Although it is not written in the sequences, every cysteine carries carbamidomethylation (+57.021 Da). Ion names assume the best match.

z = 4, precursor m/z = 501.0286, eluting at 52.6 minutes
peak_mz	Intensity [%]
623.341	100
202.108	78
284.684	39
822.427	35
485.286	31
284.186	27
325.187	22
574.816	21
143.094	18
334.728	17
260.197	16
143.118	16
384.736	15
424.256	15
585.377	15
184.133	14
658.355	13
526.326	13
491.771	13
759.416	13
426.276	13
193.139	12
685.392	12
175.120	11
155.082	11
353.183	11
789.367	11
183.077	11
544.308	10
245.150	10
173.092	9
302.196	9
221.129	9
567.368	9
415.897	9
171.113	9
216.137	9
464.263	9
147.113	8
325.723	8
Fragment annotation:
- y1, 175.120
- y4, 464.263
- y7, 822.427
- y10^2, 574.816
- y11^2, 623.341
- y11^3, 415.897
- y14^2, 759.416
- y15^3, 544.308
- b2-H2O, 183.077
- b4-H2O, 353.183
- a2, 173.092
- KPPT internal, 424.256
Assignment: EAGLLGSKPPTKPNFFAAR
Est. probability: 90%
Next best: none
Modifications: none | Elemental formula: C92H145N25O25 | Theoretical neutral mass: 2000.0843 Da | Precursor mass error: +0.5 ppm | From protein: Haem-binding uptake Tiki superfamily ChaN domain-containing protein (Esi_0088_0046, D7G8B6) | Measured neutral mass: 2000.085 Da | Order taken from the database: E1-L4, G6-K8, P10-K12, P13-F15, F16-A18

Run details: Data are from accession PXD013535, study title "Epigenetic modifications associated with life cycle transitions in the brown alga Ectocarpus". Sample: Ectocarpus siliculosus. Sample conditions: strain: Ec32; material: histones from isolated nuclei; extract: acid-extracted histones, SDS-PAGE gel band, protease digest. The protein sample was treated with trypsin for digestion. The measurements used Q Exactive HF-X as the mass spectrometer and HCD for fragmentation.